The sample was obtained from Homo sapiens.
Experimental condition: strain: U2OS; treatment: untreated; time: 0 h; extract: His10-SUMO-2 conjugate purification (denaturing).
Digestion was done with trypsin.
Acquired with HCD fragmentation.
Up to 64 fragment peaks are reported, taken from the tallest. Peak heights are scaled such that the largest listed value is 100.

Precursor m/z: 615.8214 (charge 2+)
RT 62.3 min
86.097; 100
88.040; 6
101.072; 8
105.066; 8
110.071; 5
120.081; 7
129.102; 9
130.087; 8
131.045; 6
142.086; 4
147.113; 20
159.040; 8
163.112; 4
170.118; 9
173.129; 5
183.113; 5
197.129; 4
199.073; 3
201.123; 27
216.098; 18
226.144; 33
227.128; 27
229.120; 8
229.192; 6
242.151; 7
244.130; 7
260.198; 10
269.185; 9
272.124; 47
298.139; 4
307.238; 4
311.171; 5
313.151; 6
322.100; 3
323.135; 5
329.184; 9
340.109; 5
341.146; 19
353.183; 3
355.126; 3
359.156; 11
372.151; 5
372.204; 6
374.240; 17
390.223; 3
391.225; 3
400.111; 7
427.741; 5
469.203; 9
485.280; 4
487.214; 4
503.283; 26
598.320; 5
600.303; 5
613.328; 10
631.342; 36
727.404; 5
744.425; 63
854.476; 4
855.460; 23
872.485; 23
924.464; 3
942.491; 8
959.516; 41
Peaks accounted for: y1 (147.113), y2 (260.198), y3 (374.240), y4 (503.283), y5 (631.342), y6 (744.425), y7 (872.485), y8 (959.516), b1 (159.040), b2 (272.124), b3 (359.156), b4 (487.214), b5 (600.303), y1-18 (129.102), y1-17 (130.087), y5-18 (613.328), y6-17 (727.404), y7-18 (854.476), y7-17 (855.460), y7-18^2 (427.741), y8-17 (942.491), b3-18 (341.146), b4-18 (469.203), a1 (131.045), a2 (244.130), LS-28 internal (173.129), LS-18 internal (183.113), LS internal (201.123), SQ internal (216.098), QL internal (242.151), LSQ-18 internal (311.171), LSQ internal (329.184), QEN internal (372.151), imm. L/I (86.097), imm. D (88.040), imm. Q (101.072)
Ranking: {"(+43.01)-DLSQLQENLK": 0.99}
Modified residues: carbamylation on the N-terminus | Formula: C51H87N15O20 | Monoisotopic mass: 1229.6252 Da | Error: +2.5 ppm | Intensity explained: 77% | Bonds covered: 9 of 9 | Protein match: Cell division cycle and apoptosis regulator protein 1 (CCAR1, Q8IX12) | Species: Homo sapiens | Order not shown by the fragments: none